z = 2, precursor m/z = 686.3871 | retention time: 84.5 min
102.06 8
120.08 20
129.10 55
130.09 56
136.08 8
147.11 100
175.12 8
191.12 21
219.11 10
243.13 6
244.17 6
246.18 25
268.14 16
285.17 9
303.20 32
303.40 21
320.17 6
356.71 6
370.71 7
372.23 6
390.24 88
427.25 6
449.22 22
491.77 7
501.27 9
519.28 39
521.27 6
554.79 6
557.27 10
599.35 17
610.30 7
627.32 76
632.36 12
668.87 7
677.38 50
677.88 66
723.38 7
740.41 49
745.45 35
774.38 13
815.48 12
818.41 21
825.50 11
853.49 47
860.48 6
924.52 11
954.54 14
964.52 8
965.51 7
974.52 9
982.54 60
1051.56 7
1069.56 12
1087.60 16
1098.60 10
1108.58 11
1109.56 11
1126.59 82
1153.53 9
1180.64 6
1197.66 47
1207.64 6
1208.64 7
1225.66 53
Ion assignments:
* 102.06 = immonium E
* 129.10 = y1-H2O
* 130.09 = y1-NH3
* 147.11 = y1
* 243.13 = int(IE)
* 246.18 = y2
* 268.14 = b2-NH3
* 285.17 = b2
* 303.20 = y3
* 370.71 = b6²⁺
* 372.23 = y4-H2O
* 390.24 = y4
* 427.25 = b7²⁺
* 491.77 = b8²⁺
* 501.27 = y5-H2O
* 519.28 = y5
* 554.79 = b10-H2O²⁺
* 610.30 = b5-NH3
* 627.32 = b5
* 632.36 = y6
* 677.38 = parent-H2O²⁺
* 677.88 = parent-NH3²⁺
* 723.38 = b6-NH3
* 740.41 = b6
* 745.45 = y7
* 825.50 = a7
* 853.49 = b7
* 860.48 = y8
* 954.54 = a8
* 964.52 = b8-H2O
* 965.51 = b8-NH3
* 974.52 = y9
* 982.54 = b8
* 1051.56 = b9-H2O
* 1069.56 = b9
* 1087.60 = y10
* 1098.60 = a10
* 1108.58 = b10-H2O
* 1109.56 = b10-NH3
* 1126.59 = b10
* 1197.66 = a11
* 1207.64 = b11-H2O
* 1208.64 = b11-NH3
* 1225.66 = b11
Ranking: {"QRINDLIESGVK": 0.99}
Chemical formula: C58H102N18O20 | Calculated mass: 1370.7518 Da | Share of listed intensity explained: 83% | Backbone bonds with an ion: 10 of 11 | Measured neutral mass: 1370.760 Da | Order taken from the database: Q1-R2

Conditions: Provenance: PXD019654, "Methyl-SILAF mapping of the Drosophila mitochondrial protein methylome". The sample was obtained from Drosophila melanogaster. The protease used was trypsin. Fragmentation used: HCD.